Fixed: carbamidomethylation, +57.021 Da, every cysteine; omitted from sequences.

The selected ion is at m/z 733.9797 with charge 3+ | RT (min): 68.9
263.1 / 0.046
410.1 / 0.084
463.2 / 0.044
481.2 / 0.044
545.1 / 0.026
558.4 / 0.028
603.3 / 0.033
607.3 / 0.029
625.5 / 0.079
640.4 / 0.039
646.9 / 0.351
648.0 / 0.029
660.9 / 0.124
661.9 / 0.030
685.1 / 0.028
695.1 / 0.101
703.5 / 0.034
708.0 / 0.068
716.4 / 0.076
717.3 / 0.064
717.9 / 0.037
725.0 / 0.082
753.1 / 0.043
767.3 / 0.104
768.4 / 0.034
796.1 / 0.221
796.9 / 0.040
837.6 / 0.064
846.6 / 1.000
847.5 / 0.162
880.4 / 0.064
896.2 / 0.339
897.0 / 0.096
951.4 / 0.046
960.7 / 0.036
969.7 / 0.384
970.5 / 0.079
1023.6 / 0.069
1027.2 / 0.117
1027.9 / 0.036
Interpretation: FDFVTSDHYHAICENCGK, 99%
PTMs: only the fixed ones
Intensity explained: 72%
Protein's organism: Bacillus subtilis
Neutral mass: 2198.917 Da
Order taken from the database: F1-D2, S6-D7, H8-H10, E14-K18
Peak annotations:
* 263.1 = b2
* 410.1 = b3
* 481.2 = a4
* 607.3 = y5
* 625.5 = b10 2+
* 646.9 = y16 3+
* 660.9 = b11 2+
* 695.1 = y11 2+
* 767.3 = y6
* 768.4 = y6 iso1
* 796.1 = y13 2+
* 846.6 = y14 2+
* 880.4 = y7
* 896.2 = y15 2+
* 951.4 = y8
* 969.7 = y16 2+
* 1027.2 = y17 2+ or b17 2+

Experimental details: Derived from Bacillus subtilis subsp. subtilis str. 168. The sample: strain: 168 trp+; material: cells; extract: trypsin digest; method: LTQ Orbitrap Elite, CID. Protease: trypsin. Fragment ions were generated by CID. Expect fragment mass errors of up to 0.5 m/z.